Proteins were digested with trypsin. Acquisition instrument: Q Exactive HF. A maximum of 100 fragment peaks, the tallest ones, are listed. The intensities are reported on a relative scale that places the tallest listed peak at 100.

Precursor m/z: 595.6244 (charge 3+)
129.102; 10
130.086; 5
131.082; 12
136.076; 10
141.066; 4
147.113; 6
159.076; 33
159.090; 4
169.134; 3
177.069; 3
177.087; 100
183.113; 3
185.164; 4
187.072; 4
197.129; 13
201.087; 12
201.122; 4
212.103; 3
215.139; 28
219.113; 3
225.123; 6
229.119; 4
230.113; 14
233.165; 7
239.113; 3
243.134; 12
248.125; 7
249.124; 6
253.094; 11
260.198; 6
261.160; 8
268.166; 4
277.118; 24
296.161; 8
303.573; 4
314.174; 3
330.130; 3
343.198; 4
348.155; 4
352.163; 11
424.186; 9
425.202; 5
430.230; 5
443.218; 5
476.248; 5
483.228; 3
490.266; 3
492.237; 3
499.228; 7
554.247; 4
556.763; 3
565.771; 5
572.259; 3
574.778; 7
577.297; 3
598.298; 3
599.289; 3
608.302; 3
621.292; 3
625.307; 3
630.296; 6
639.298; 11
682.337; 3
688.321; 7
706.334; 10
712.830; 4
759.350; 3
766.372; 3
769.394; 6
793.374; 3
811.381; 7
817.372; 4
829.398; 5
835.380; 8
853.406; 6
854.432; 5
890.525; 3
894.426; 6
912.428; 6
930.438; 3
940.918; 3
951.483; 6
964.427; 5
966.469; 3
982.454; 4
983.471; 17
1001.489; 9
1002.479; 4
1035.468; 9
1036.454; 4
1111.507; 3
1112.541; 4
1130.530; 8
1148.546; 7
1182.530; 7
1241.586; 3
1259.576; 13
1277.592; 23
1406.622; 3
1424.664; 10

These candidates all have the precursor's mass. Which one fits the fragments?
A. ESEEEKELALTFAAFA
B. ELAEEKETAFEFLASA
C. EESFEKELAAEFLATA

Option: B; peptide: ELAEEKETAFEFLASA.

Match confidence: secure, 99%
Peak assignments:
159.076 → y2-H2O
177.087 → y2
201.087 → int(AE)
215.139 → a2
219.113 → int(AF)
225.123 → b2-H2O
230.113 → y3-H2O
233.165 → int(FL-CO)
243.134 → b2
248.125 → y3
249.124 → int(FE-CO)
261.160 → int(FL)
277.118 → int(FE)
296.161 → b3-H2O
314.174 → b3
330.130 → int(AEE)
343.198 → y4-H2O
348.155 → int(AFE)
424.186 → int(FEF)
425.202 → b4-H2O
430.230 → int(KETA)
443.218 → b4
490.266 → y5-H2O
492.237 → b9-H2O^2+
554.247 → b5-H2O
565.771 → b10-H2O^2+
572.259 → b5
574.778 → b10^2+
598.298 → y11-H2O^2+
630.296 → b11-H2O^2+
639.298 → b11^2+
682.337 → b6-H2O
712.830 → b12^2+
766.372 → y7-H2O
811.381 → b7-H2O
829.398 → b7
912.428 → b8-H2O
930.438 → b8
983.471 → b9-H2O
1001.489 → b9
1130.530 → b10-H2O
1148.546 → b10
1259.576 → b11-H2O
1277.592 → b11
1424.664 → b12